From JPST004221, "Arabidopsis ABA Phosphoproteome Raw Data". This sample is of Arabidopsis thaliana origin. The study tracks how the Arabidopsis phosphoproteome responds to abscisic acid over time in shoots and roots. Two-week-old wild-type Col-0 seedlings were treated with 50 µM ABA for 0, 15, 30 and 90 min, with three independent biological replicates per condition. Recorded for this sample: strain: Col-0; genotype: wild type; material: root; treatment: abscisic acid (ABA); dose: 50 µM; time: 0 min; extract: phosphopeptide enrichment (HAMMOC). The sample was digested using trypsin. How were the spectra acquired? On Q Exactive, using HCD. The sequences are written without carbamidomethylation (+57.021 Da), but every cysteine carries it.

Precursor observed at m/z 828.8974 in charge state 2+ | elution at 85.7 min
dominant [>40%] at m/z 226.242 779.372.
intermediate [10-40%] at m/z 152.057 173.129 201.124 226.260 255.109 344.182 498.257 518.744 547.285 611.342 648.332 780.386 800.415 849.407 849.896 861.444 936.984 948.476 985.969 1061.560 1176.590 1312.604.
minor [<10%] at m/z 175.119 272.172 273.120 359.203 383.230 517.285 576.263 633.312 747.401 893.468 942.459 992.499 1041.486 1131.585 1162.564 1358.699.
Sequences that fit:
  TVS[Phospho]LDLSNVTSTSPR [98%]
Chemical formula: C65H114N19O29P; Theoretical neutral mass: 1655.7767 Da; Mass error: +2.1 ppm; Backbone bonds with an ion: 11 of 14; Order taken from the database: T1-V2, S3-L4, S11-T12
Matched peaks:
175.119,y(1)
272.172,y(2)
359.203,y(3)
547.285,y(5)
648.332,y(6)
747.401,y(7)
861.444,y(8)
948.476,y(9)
1061.560,y(10)
1176.590,y(11)
201.124,b(2)
1358.699,y(13)-H3PO4
383.230,b(4)-H3PO4
498.257,b(5)-H3PO4
611.342,b(6)-H3PO4
173.129,a(2)